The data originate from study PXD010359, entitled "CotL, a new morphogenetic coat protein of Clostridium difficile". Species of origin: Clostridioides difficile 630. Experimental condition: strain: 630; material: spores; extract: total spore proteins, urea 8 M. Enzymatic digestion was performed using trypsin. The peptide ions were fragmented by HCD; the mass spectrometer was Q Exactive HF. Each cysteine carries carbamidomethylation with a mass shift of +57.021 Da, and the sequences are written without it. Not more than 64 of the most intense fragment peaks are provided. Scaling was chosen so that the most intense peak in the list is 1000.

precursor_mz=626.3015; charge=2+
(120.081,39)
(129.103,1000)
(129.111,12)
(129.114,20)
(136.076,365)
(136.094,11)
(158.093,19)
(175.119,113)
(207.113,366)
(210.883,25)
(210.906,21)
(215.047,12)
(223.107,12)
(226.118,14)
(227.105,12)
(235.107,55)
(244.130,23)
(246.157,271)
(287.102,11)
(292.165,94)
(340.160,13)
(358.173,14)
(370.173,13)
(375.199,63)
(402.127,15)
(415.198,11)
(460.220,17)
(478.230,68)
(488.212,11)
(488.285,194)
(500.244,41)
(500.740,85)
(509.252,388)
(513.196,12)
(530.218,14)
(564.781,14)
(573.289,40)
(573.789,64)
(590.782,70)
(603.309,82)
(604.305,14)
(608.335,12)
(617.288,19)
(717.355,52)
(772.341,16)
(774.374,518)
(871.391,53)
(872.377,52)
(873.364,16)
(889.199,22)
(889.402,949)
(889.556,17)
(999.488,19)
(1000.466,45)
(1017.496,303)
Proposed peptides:
1) AYKDGNDIEAR, probability 99%
Modified residues: none | Calculated mass: 1250.5891 Da | Bonds covered: 10 of 10 | Protein: Ethanolamine iron-dependent Alcohol dehydrogenase (eutG, Q187L6) | Location: 211-221 | Taxon: Clostridioides difficile | Precursor neutral mass: 1250.588 Da
Ions assigned:
(120.081,39) n/a
(129.103,1000) n/a
(129.111,12) n/a
(129.114,20) imm. R
(136.076,365) imm. Y
(136.094,11) n/a
(158.093,19) y_1-NH3
(175.119,113) y_1
(207.113,366) a_2
(210.883,25) n/a
(210.906,21) n/a
(215.047,12) n/a
(223.107,12) n/a
(226.118,14) n/a
(227.105,12) n/a
(235.107,55) b_2
(244.130,23) internal KD
(246.157,271) y_2
(287.102,11) n/a
(292.165,94) internal YK
(340.160,13) n/a
(358.173,14) y_3-NH3
(370.173,13) n/a
(375.199,63) y_3
(402.127,15) internal DGND
(415.198,11) n/a
(460.220,17) b_4-H2O
(478.230,68) b_4
(488.212,11) n/a
(488.285,194) y_4
(500.244,41) y_9-H2O++
(500.740,85) y_9-NH3++
(509.252,388) y_9++
(513.196,12) n/a
(530.218,14) n/a
(564.781,14) n/a
(573.289,40) n/a
(573.789,64) n/a
(590.782,70) y_10++
(603.309,82) y_5
(604.305,14) n/a
(608.335,12) n/a
(617.288,19) n/a
(717.355,52) y_6
(772.341,16) n/a
(774.374,518) y_7
(871.391,53) y_8-H2O
(872.377,52) y_8-NH3
(873.364,16) n/a
(889.199,22) n/a
(889.402,949) y_8
(889.556,17) n/a
(999.488,19) y_9-H2O
(1000.466,45) y_9-NH3
(1017.496,303) y_9